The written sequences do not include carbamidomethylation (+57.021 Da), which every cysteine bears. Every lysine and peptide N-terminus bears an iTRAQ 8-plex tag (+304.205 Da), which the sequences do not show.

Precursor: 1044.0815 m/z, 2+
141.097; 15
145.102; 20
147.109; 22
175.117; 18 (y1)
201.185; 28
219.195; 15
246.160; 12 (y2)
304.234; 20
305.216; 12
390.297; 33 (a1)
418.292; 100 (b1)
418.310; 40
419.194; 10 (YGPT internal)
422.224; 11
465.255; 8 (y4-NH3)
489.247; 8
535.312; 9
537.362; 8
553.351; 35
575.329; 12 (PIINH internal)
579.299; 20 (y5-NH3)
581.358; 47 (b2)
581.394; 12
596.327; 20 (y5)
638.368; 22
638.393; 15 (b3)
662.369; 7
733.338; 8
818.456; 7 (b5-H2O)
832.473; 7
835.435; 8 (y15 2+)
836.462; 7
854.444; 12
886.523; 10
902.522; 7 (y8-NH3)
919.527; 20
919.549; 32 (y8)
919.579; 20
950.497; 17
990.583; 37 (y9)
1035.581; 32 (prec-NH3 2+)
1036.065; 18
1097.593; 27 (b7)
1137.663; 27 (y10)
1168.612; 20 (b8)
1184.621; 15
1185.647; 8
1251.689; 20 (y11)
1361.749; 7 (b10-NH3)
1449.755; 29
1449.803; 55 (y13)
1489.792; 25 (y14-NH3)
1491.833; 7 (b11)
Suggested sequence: LYGPTNFAPIINHVAR (99%)
Modifications: only the fixed ones
Monoisotopic mass: 2086.1630 Da
Precursor mass error: -7.0 ppm
Share of listed intensity explained: 57%
Bonds covered: 10 of 15
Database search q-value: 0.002
Organism: Mus musculus
Order not fixed by the main ion series: P4-T5, P9-I11, N12-V14

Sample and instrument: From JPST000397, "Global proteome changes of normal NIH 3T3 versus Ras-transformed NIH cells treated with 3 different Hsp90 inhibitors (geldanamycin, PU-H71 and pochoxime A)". The origin of the sample is Mus musculus. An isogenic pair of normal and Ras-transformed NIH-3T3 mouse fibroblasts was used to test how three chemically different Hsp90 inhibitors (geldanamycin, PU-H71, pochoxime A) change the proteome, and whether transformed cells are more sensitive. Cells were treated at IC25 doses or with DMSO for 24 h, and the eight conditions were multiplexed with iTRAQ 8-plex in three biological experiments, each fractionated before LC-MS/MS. Conditions of this sample: material: cultured fibroblast cells; time: 24 h treatment; medium: DMEM with 10% fetal bovine serum; mixed in run: normal NIH-3T3 and Ras-transformed NIH-3T3 cells treated with vehicle (DMSO), geldanamycin, PU-H71 or pochoxime A. Proteolytic enzyme: trypsin. The measurements were made on TripleTOF 5600.